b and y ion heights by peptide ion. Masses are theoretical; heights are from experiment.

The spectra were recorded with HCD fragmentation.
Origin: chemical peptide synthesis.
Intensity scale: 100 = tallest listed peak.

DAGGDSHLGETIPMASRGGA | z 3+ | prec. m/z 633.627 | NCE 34
147.076 ... 1 = y2
187.071 ... 14 = b2
204.098 ... 1 = y3
244.093 ... 3 = b3
301.114 ... 1 = b4
360.199 ... 1 = y4
373.684 ... 74 = y8++
447.231 ... 6 = y5
518.268 ... 39 = y6
520.718 ... 1 = b11++
640.232 ... 8 = b7
649.309 ... 32 = y7
746.361 ... 100 = y8
753.316 ... 12 = b8
810.338 ... 3 = b9
828.394 ... 1 = y17++
856.905 ... 2 = y18++
859.445 ... 1 = y9
939.380 ... 8 = b10
960.493 ... 1 = y10
1040.428 ... 14 = b11
1146.557 ... 2 = y12
1153.512 ... 3 = b12

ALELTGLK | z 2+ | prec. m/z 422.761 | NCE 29
147.113 ... 6 = y1
185.128 ... 30 = b2
209.637 ... 1 = y4++
260.197 ... 4 = y2
266.179 ... 1 = y5++
314.171 ... 4 = b3
317.218 ... 13 = y3
330.700 ... 1 = y6++
387.242 ... 4 = y7++
418.266 ... 20 = y4
427.255 ... 1 = b4
528.303 ... 1 = b5
531.350 ... 30 = y5
585.324 ... 1 = b6
660.393 ... 100 = y6
773.477 ... 9 = y7

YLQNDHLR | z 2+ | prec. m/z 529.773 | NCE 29
175.119 ... 12 = y1
277.155 ... 19 = b2
288.203 ... 7 = y2
327.670 ... 2 = y5++
391.699 ... 18 = y6++
405.213 ... 5 = b3
425.262 ... 24 = y3
448.241 ... 35 = y7++
519.256 ... 1 = b4
540.289 ... 10 = y4
634.283 ... 1 = b5
654.332 ... 49 = y5
771.342 ... 2 = b6
782.390 ... 100 = y6
884.426 ... 2 = b7
895.474 ... 14 = y7

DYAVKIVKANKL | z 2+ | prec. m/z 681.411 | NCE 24
260.197 ... 8 = y2
279.098 ... 12 = b2
350.135 ... 42 = b3
374.240 ... 5 = y3
445.277 ... 7 = y4
449.203 ... 17 = b4
457.313 ... 3 = y8++
506.848 ... 10 = y9++
542.366 ... 18 = y10++
573.372 ... 10 = y5
615.864 ... 100 = b11++
623.898 ... 27 = y11++
690.382 ... 12 = b6
785.524 ... 22 = y7
789.451 ... 11 = b7
913.619 ... 25 = y8
917.545 ... 3 = b8
988.583 ... 5 = b9
1012.688 ... 7 = y9
1083.725 ... 3 = y10
1102.625 ... 4 = b10

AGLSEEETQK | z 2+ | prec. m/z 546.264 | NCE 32
129.066 ... 7 = b2
147.113 ... 8 = y1
242.150 ... 12 = b3
275.171 ... 6 = y2
329.182 ... 5 = b4
376.219 ... 14 = y3
382.177 ... 1 = y6++
425.693 ... 5 = y7++
458.225 ... 1 = b5
482.235 ... 4 = y8++
505.262 ... 11 = y4
510.746 ... 1 = y9++
587.267 ... 1 = b6
634.304 ... 21 = y5
763.347 ... 28 = y6
817.357 ... 1 = b8
850.379 ... 100 = y7
963.463 ... 6 = y8
1020.484 ... 9 = y9